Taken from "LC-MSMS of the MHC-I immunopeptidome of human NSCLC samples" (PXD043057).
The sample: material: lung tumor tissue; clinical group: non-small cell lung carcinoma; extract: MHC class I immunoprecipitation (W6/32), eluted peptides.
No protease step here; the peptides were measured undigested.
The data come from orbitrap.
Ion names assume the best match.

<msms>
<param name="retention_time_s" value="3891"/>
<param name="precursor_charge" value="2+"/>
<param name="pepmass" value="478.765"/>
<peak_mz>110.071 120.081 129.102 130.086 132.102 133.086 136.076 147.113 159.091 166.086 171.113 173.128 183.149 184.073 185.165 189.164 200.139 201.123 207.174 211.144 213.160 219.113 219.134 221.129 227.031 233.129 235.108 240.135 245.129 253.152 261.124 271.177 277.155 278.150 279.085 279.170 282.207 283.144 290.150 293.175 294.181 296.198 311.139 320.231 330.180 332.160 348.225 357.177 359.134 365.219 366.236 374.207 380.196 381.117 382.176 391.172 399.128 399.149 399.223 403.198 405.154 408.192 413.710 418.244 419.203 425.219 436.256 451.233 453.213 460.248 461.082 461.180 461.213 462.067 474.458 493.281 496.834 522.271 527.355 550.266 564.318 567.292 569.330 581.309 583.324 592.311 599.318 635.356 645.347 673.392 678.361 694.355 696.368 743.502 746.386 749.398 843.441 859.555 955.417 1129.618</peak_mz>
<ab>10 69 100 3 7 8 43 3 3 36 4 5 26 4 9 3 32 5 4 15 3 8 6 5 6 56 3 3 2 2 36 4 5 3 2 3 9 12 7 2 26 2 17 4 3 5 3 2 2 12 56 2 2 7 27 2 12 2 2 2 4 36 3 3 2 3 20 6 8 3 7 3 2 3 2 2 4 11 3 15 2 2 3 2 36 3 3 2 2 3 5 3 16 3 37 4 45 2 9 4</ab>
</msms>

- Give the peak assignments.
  {"y1 +F": 166.086, "y2 +K": 294.181, "y3 +A": 365.219, "y4 +A": 436.256, "y5 +F": 583.324, "y6 +Y": 746.386, "y7 +P": 843.441, "b2 +LP": 211.144, "b3 +Y": 374.207, "b5 +FA": 592.311, "y2-NH3": 277.155, "y4-H2O": 418.244, "y7-NH3²⁺": 413.710, "a2": 183.149, "a5": 564.318, "int. AAK": 271.177, "int. FAA": 290.150, "int. YFA": 382.176, "int. PYF": 408.192, "int. YFAA": 453.213, "int. PYFAA": 550.266, "int. PYFAAK": 678.361, "F immonium": 120.081, "Y immonium": 136.076}

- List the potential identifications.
  LPYFAAKF - 99%

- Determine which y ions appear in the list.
  y1, y2, y3, y4, y5, y6 and y7.

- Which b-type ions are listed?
  b2, b3 and b5.

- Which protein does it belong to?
  Nuclear prelamin A recognition factor (NARF, Q9UHQ1), residues 103 to 110.

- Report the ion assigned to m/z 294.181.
  m/z 294.181, ion y2, the last 2 residues (KF), charge 1+.